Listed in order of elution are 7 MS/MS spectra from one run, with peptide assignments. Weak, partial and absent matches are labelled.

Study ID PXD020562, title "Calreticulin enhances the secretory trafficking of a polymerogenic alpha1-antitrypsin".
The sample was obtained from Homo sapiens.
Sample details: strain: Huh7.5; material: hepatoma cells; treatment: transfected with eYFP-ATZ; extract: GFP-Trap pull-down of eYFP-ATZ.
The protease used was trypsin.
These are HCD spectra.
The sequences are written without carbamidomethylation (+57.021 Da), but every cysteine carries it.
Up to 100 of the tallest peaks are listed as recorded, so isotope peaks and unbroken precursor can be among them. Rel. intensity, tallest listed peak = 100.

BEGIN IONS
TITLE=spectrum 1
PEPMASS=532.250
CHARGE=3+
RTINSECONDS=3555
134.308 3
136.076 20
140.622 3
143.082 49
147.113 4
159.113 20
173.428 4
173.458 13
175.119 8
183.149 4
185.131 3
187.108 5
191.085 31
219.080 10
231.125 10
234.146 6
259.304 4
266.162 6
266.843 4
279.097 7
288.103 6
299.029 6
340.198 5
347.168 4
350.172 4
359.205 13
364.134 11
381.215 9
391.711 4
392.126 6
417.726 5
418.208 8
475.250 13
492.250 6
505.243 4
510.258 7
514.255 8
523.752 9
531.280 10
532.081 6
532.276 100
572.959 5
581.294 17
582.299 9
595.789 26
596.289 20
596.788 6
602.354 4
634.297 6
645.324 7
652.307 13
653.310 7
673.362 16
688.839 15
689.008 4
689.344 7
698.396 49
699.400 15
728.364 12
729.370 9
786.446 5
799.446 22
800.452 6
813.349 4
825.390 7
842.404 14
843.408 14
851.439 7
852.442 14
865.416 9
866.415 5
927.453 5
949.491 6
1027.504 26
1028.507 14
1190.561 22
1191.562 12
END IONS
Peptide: not identified

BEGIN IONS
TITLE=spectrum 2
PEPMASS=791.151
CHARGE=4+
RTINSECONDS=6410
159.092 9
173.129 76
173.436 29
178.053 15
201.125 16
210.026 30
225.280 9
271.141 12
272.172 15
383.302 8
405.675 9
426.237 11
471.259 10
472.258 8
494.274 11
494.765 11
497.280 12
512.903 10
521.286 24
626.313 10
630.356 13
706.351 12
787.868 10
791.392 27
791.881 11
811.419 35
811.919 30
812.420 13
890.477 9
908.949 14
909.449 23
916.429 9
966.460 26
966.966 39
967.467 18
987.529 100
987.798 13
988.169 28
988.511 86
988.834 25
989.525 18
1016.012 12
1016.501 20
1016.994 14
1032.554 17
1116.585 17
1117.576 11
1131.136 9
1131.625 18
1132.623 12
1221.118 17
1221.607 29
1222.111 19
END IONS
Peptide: SLGNVIHPDVVVN[Deamidated]GGQDQSKEPPYGADVLR
How sure: probable, 85%
Calculated mass: 3160.5789 Da
Bonds covered: 11 of 29
Explained peaks: 630.356 -> y6, 890.477 -> y8, 987.529 -> y9, 494.274 -> y9 2+, 1116.585 -> y10, 908.949 -> y17 2+, 966.460 -> y18 2+, 1016.012 -> y19 2+, 1221.118 -> y23 2+, 201.125 -> b2, 471.259 -> b5, 1032.554 -> b10, 1131.625 -> b11, 173.129 -> a2, 271.141 -> internal-GNV, 909.449 -> y17 2+ 13C, 966.966 -> y18 2+ 13C, 967.467 -> y18 2+ 13C2, 1132.623 -> b11 13C

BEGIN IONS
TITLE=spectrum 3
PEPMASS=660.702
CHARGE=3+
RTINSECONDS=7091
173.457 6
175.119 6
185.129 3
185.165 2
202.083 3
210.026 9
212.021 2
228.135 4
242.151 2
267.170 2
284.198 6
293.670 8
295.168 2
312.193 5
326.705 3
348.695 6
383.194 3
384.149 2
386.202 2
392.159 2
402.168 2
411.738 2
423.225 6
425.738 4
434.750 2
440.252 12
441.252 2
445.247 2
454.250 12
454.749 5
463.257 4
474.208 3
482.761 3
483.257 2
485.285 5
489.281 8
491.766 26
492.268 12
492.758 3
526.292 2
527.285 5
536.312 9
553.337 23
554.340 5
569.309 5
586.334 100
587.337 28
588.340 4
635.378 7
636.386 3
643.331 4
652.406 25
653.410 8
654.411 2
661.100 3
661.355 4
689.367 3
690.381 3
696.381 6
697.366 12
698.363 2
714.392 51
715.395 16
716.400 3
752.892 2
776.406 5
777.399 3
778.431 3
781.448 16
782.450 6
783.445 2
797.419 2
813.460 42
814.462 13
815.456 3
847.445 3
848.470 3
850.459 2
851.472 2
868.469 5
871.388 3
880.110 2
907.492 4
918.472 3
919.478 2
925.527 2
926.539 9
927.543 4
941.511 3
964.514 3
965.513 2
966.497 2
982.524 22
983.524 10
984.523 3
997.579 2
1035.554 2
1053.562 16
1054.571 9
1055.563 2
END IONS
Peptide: unknown

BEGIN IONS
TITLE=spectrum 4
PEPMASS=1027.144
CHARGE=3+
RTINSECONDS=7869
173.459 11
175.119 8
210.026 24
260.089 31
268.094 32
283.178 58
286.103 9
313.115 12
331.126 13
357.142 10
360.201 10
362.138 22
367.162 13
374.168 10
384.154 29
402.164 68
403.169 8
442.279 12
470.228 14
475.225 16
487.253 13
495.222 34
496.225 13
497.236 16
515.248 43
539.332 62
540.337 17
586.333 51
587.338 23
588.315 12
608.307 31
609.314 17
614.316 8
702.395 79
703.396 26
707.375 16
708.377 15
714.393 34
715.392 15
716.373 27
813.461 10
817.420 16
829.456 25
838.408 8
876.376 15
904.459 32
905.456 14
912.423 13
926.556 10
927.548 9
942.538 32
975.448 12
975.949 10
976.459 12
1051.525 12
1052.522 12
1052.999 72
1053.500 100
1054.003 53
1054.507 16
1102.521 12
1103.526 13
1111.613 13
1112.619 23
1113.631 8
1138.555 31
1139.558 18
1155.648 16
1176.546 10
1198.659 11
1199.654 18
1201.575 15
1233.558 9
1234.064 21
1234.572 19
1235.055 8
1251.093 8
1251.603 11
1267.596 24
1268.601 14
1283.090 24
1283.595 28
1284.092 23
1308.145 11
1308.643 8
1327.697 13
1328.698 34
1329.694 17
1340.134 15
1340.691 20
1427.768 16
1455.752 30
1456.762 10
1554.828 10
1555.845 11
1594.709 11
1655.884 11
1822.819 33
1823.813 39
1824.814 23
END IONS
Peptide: not identified

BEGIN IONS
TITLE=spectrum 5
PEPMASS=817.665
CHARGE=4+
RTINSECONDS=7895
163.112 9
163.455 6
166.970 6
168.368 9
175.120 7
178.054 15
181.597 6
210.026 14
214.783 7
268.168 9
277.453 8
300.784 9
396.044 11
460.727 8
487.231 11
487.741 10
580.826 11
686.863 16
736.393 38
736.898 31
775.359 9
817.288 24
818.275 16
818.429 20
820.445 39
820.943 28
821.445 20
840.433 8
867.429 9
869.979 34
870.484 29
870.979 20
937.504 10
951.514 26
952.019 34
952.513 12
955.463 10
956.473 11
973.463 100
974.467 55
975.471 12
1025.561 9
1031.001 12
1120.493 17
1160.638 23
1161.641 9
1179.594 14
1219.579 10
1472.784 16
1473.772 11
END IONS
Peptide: LLLHSDRDPIPDVPAVYFVM[Oxidation]PTEENIDR
How sure: probable, 90%
Calculated mass: 3266.6282 Da
Bonds covered: 11 of 27
Explained peaks: 175.120 -> y1, 775.359 -> y6, 973.463 -> y8, 487.231 -> y8 2+, 1120.493 -> y9, 1219.579 -> y10, 1160.638 -> b10, 580.826 -> b10 2+, 686.863 -> b12 2+, 736.393 -> b13 2+, 820.445 -> b15 2+, 869.979 -> b16 2+, 951.514 -> b17 2+, 955.463 -> y8-H2O, 268.168 -> internal-VPA, 736.898 -> b13 2+ 13C, 820.943 -> b15 2+ 13C, 821.445 -> b15 2+ 13C2, 870.484 -> b16 2+ 13C, 870.979 -> b16 2+ 13C2, 952.019 -> b17 2+ 13C, 952.513 -> b17 2+ 13C2, 956.473 -> y8-H2O 13C, 974.467 -> y8 13C, 975.471 -> y8 13C2, 1161.641 -> b10 13C

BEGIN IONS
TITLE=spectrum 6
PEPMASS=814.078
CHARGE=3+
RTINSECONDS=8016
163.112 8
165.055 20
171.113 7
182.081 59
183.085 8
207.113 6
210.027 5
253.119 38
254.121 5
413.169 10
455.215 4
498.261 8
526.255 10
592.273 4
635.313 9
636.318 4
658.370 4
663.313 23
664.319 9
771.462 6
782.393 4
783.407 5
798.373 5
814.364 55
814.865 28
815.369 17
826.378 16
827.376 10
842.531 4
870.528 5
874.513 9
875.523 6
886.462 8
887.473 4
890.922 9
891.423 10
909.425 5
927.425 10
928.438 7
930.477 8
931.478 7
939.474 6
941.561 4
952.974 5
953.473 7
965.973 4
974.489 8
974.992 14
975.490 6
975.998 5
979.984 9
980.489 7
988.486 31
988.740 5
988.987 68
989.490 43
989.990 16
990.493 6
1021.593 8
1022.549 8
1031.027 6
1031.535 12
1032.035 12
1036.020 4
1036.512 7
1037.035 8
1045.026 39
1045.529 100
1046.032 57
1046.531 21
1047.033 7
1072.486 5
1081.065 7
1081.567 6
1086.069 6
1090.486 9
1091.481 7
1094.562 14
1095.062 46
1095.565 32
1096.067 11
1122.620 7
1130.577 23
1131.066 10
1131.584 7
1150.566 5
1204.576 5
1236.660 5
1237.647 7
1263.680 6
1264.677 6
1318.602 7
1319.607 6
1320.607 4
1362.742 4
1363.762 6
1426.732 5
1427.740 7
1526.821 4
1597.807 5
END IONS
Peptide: APDELHYTYLDTFGRPVIVAY
How sure: confident, 99%
Calculated mass: 2439.2111 Da
Bonds covered: 14 of 20
Explained peaks: 182.081 -> y1, 253.119 -> y2, 874.513 -> y8, 1021.593 -> y9, 1122.620 -> y10, 1237.647 -> y11, 413.169 -> b4, 526.255 -> b5, 663.313 -> b6, 826.378 -> b7, 927.425 -> b8, 1090.486 -> b9, 1318.602 -> b11, 988.486 -> b17 2+, 1045.026 -> b18 2+, 1094.562 -> b19 2+, 909.425 -> b8-H2O, 455.215 -> b8-H2O 2+, 1072.486 -> b9-H2O, 979.984 -> b17-NH3 2+, 1036.020 -> b18-H2O 2+, 1036.512 -> b18-NH3 2+, 498.261 -> a5, 635.313 -> a6, 592.273 -> internal-PDELH, 183.085 -> y1 13C, 254.121 -> y2 13C, 636.318 -> a6 13C, 664.319 -> b6 13C, 827.376 -> b7 13C, 875.523 -> y8 13C, 980.489 -> b17-NH3 2+ 13C, 988.987 -> b17 2+ 13C, 989.490 -> b17 2+ 13C2, 989.990 -> b17 2+ 13C3, 1091.481 -> b9 13C, 1319.607 -> b11 13C, 1320.607 -> b11 13C2

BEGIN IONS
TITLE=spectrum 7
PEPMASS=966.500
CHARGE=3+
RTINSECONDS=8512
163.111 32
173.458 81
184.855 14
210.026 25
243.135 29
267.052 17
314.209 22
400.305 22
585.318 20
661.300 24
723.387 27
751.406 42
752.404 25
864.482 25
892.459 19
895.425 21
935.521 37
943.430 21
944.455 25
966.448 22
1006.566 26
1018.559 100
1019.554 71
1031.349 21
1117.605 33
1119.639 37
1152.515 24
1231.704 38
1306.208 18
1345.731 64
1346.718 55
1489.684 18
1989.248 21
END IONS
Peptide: SPIM[Oxidation]ADFSSQIRSNPELAALFESIQK selected as M+2
How sure: possible, 55%
Explained peaks: 751.406 -> y6, 864.482 -> y7, 935.521 -> y8, 1006.566 -> y9, 1119.639 -> y10, 1345.731 -> y12, 752.404 -> y6 13C